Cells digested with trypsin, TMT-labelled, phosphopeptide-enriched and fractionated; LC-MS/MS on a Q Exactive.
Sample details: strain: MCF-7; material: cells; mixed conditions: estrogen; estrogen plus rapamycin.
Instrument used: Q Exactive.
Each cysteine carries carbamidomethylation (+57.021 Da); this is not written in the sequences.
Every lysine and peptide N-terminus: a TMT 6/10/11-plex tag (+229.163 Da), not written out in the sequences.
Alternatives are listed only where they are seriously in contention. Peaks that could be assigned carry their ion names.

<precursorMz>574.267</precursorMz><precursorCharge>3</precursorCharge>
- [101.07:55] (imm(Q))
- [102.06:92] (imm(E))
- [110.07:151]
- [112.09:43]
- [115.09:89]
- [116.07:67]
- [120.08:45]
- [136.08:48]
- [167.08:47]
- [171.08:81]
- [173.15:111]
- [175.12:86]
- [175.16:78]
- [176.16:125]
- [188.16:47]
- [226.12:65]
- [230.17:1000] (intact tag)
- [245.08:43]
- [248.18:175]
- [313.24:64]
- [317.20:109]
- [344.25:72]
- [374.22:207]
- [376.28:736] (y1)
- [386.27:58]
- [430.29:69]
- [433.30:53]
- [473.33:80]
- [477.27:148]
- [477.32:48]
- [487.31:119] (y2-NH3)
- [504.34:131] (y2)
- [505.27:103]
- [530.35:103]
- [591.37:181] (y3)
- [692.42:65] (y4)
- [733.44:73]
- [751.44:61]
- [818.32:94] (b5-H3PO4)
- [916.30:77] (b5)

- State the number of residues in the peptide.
  Residue count: 10.

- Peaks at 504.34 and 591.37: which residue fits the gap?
  Gap of 87.03 observed, consistent with residue mass 87.03 for serine (S).

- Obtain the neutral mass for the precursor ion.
  Applying (m/z − 1.00728) × 3 yields 1719.779 Da.

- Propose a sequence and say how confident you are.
  S(+79.97)CDEDLTSQK
Reliability: probable

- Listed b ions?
  b5.